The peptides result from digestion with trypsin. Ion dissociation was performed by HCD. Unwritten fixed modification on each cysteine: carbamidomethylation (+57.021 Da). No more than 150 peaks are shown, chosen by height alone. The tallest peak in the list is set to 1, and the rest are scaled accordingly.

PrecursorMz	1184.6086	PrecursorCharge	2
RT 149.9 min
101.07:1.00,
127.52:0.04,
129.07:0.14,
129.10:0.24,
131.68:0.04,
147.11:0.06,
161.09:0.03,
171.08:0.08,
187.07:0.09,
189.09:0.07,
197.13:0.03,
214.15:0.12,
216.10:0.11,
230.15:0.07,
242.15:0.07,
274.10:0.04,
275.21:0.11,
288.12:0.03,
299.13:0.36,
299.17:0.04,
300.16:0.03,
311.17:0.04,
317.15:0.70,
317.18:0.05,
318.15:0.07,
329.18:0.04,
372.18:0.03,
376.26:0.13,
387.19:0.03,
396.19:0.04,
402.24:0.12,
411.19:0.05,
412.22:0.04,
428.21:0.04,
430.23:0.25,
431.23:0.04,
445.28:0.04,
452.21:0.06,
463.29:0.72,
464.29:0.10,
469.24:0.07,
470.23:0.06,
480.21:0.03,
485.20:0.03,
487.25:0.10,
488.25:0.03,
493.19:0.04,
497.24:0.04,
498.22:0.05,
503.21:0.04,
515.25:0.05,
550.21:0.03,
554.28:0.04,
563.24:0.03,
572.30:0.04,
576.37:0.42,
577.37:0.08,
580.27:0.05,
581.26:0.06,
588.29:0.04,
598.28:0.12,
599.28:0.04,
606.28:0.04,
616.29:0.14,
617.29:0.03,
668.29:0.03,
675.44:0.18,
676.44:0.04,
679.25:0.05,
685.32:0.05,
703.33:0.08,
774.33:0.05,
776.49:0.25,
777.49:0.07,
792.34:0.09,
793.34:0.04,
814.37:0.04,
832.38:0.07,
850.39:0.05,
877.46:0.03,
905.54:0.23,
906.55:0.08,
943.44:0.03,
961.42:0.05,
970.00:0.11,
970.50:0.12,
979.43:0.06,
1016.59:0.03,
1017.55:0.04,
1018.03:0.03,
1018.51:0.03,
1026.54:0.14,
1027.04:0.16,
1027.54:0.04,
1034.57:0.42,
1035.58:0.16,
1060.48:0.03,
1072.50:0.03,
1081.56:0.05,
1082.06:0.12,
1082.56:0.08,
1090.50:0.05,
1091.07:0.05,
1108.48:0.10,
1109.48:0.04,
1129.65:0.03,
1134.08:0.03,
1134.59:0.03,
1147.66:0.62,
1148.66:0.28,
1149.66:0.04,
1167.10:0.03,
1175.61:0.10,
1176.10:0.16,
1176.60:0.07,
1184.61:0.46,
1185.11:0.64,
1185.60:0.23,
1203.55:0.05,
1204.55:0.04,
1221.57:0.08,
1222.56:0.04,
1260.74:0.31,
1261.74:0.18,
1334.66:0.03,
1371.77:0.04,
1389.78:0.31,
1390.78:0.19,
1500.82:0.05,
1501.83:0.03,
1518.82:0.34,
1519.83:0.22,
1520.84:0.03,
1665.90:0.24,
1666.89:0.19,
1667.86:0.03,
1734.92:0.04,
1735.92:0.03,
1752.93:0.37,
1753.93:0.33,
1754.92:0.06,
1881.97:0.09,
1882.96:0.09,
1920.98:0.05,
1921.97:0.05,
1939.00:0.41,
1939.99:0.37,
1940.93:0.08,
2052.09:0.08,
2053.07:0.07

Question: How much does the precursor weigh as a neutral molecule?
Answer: 2367.203 Da, i.e. (m/z − 1.00728) × 2.

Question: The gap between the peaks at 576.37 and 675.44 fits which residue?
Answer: The step is 99.07; valine (V) has residue mass 99.07 and matches it.

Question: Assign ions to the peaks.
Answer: 147.11 is y1 | 275.21 is y2 | 376.26 is y3 | 463.29 is y4 | 576.37 is y5 | 675.44 is y6 | 776.49 is y7 | 1034.57 is y9 | 1147.66 is y10 | 1260.74 is y11 | 1389.78 is y12 | 1518.82 is y13 | 1665.90 is y14 | 1752.93 is y15 | 1881.97 is y16 | 1939.00 is y17 | 970.00 is y17^2+ | 2052.09 is y18 | 1026.54 is y18^2+ | 1134.08 is y20^2+ | 189.09 is b2 | 317.15 is b3 | 430.23 is b4 | 487.25 is b5 | 616.29 is b6 | 703.33 is b7 | 850.39 is b8 | 979.43 is b9 | 1108.48 is b10 | 1221.57 is b11 | 1334.66 is b12 | 129.10 is y1-18 | 445.28 is y4-18 | 1017.55 is y9-17 | 1129.65 is y10-18 | 1371.77 is y12-18 | 1500.82 is y13-18 | 1734.92 is y15-18 | 1920.98 is y17-18 | 1018.03 is y18-17^2+ | 1081.56 is y19-18^2+ | 1082.06 is y19-17^2+ | 171.08 is b2-18 | 299.13 is b3-18 | 412.22 is b4-18 | 469.24 is b5-18 | 470.23 is b5-17 | 598.28 is b6-18 | 685.32 is b7-18 | 832.38 is b8-18 | 961.42 is b9-18 | 1203.55 is b11-18 | 161.09 is a2 | 402.24 is a4 | 588.29 is a6 | 1175.61 is p-18^2+ | 1184.61 is p^2+ | 187.07 is internal GE | 214.15 is internal QI-28 | 216.10 is internal SQ | 230.15 is internal TK | 242.15 is internal QI | 274.10 is internal GES | 299.17 is internal QIG | 300.16 is internal IGE | 311.17 is internal SQI-18 | 317.18 is internal STK | 329.18 is internal SQI | 372.18 is internal EEI | 387.19 is internal IGES | 428.21 is internal QIGE | 493.19 is internal ESFE | 101.07 is imm(Q) | 318.15 is b3 isotope | 431.23 is b4 isotope | 464.29 is y4 isotope | 488.25 is b5 isotope | 577.37 is y5 isotope | 617.29 is b6 isotope | 676.44 is y6 isotope | 777.49 is y7 isotope | 970.50 is y17^2+ isotope | 1027.04 is y18^2+ isotope | 1027.54 is y18^2+ 2nd isotope | 1035.58 is y9 isotope | 1082.56 is y19-17^2+ isotope | 1109.48 is b10 isotope | 1134.59 is y20^2+ isotope | 1148.66 is y10 isotope | 1149.66 is y10 2nd isotope | 1176.10 is p-18^2+ isotope | 1176.60 is p-18^2+ 2nd isotope | 1185.11 is p^2+ isotope | 1185.60 is p^2+ 2nd isotope | 1204.55 is b11-18 isotope | 1222.56 is b11 isotope | 1261.74 is y11 isotope | 1390.78 is y12 isotope | 1501.83 is y13-18 isotope | 1519.83 is y13 isotope | 1520.84 is y13 2nd isotope | 1666.89 is y14 isotope | 1735.92 is y15-18 isotope | 1753.93 is y15 isotope | 1754.92 is y15 2nd isotope | 1882.96 is y16 isotope | 1939.99 is y17 isotope

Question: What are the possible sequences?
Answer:
1. TSQIGESFEEILEETVISTKK: almost certain

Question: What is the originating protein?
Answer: Alpha-internexin (INA, Q16352), residues 463 to 483.

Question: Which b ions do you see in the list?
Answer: b2, b3, b4, b5, b6, b7, b8, b9, b10, b11 and b12.